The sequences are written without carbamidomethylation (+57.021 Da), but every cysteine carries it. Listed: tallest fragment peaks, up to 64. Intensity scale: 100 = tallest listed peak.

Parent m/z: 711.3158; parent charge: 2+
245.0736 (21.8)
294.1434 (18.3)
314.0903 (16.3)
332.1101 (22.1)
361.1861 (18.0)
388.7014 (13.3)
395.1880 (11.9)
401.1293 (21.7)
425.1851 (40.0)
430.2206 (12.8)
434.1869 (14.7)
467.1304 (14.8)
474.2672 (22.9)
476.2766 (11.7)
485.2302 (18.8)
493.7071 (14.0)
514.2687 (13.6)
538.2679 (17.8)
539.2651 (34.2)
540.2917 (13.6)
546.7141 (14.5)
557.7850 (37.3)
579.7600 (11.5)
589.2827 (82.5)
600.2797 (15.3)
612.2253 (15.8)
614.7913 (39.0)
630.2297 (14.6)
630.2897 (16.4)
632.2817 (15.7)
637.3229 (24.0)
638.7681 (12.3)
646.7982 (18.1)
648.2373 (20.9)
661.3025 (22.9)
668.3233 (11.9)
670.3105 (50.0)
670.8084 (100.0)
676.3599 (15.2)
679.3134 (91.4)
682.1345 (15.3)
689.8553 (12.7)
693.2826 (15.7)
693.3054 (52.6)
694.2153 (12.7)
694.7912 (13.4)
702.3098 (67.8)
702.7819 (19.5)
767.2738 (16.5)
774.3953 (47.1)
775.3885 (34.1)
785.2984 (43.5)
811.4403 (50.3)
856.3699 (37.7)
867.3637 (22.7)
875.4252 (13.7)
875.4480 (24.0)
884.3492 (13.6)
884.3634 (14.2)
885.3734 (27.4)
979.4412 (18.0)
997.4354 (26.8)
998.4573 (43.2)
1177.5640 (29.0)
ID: EDSSQTHVLMM(ox)K
Estimated confidence: 0.80
Close rivals: EDSSQTHVLM(ox)MK (confidence 0.20)
The doubt is over which residue is modified.
Measured neutral mass: 1420.617 Da
Fragment annotation, taking the likeliest candidate:
  294.1434 y2
  425.1851 y3
  538.2679 y4
  637.3229 y5
  774.3953 y6
  875.4480 y7
  1177.5640 y10
  589.2827 y10 2+
  646.7982 y11 2+
  245.0736 b2
  332.1101 b3
  648.2373 b6
  785.2984 b7
  884.3634 b8
  997.4354 b9
  361.1861 y3-CH4SO
  474.2672 y4-CH4SO
  811.4403 y7-CH4SO
  314.0903 b3-H2O
  401.1293 b4-H2O
  630.2297 b6-H2O
  767.2738 b7-H2O
  979.4412 b9-H2O
  856.3699 a8
  679.3134 parent-CH4SO 2+
  702.3098 parent-H2O 2+

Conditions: Experimental condition: organism: Macaca fascicularis; material: sperm. Protease: trypsin. The instrument used was timsTOF Pro.